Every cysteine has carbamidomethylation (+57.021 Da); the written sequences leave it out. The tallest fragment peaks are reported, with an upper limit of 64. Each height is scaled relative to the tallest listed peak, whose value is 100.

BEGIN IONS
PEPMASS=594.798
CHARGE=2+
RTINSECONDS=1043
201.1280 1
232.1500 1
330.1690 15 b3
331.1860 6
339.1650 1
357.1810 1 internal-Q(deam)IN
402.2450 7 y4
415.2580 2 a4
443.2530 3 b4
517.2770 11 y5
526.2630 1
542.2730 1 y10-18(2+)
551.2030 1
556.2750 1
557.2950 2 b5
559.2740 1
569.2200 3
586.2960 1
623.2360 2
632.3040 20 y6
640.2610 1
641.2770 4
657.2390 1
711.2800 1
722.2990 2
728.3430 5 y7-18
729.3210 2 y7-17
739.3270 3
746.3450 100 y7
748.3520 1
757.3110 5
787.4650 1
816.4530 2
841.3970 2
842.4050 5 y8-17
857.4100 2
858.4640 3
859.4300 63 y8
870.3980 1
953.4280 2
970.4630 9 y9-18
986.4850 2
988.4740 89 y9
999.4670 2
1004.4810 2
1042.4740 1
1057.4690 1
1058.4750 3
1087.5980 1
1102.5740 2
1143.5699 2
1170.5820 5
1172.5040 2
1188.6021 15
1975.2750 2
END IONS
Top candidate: SIQ(deam)INDDAVGR
Estimated confidence: firm
Modified residues: deamidation on Q3
Formula: C48H81N15O20
Calculated mass: 1187.5782 Da
Matched intensity: 79%
Cleavages seen: 6 of 10
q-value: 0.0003

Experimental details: Species sampled: Phytophthora nicotianae. The study asks which membrane proteins of Phytophthora parasitica zoospores could mediate environmental sensing, and whether they are polarized between flagella and cell body. Flagella and cell bodies were separated by vortexing, enriched for membrane proteins, gel-fractionated into bands and analysed by label-free LC-MS/MS in four biological replicates per fraction. Conditions of this sample: material: zoospore flagella membrane fraction; time: zoospore stage; medium: V8 liquid medium, then 2% water agar for 7 days, zoospores released in water; extract: membrane-enriched (Mem-PER), SDS-PAGE gel band in-gel tryptic digest. Peptides were generated by digestion with trypsin. Instrument used: timsTOF Pro.